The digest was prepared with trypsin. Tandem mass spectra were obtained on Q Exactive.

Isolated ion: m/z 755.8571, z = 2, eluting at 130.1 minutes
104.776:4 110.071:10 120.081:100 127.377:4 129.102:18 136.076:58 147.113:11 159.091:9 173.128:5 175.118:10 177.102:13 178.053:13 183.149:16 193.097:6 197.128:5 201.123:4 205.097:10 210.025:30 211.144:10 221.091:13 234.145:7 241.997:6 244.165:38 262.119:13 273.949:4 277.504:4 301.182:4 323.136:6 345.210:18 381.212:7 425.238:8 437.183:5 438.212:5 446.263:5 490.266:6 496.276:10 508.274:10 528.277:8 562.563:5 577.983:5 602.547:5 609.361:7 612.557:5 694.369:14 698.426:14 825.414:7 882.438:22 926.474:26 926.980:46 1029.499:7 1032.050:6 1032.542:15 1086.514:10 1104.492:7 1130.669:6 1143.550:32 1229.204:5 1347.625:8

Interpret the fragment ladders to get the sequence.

The uncharged mass of the precursor at m/z 755.8571 (2+) is 1509.700 Da.

Start at 19.018 (water plus a proton) and follow the y series from the C-terminus:
y1 147.113: +128.095 = K
y2 244.165: +97.052 = P
y3 345.210: +101.045 = T
y4 508.274: +163.064 = Y
y? 694.369: +186.095 = a gap that could be W, or S + V
y? 825.414: +131.045 = M
y? 882.438: +57.024 = G
y? 1029.499: +147.061 = F
y? 1086.514: +57.015 = G
y? 1143.550: +57.036 = G
y? 1347.625: +204.075 = a gap that could be F + G, or G + M(+15.99)
Intact peptide (MH+) less the final y ion: 163.08 = Y

Together the steps give Y[204.075]GGFGM[186.095]YTPK, with each open stretch written as its mass.

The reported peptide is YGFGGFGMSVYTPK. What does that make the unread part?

- GF: calculated 204.090, observed 204.075
- SV: calculated 186.100, observed 186.095
Total: 1509.696 Da calculated, 1509.700 Da from the precursor.

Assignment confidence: 0.99
Annotated peaks: y1 at 147.11, y2 at 244.17, y3 at 345.21, y4 at 508.27, y6 at 694.37, y7 at 825.41, y8 at 882.44, y9 at 1029.50, y10 at 1086.51, y11 at 1143.55, y13 at 1347.63, b2 at 221.09, y1-H2O at 129.10, y4-H2O at 490.27, a2 at 193.10, internal GF-CO at 177.10, internal GF at 205.10, internal GFG at 262.12, immonium F at 120.08, immonium Y at 136.08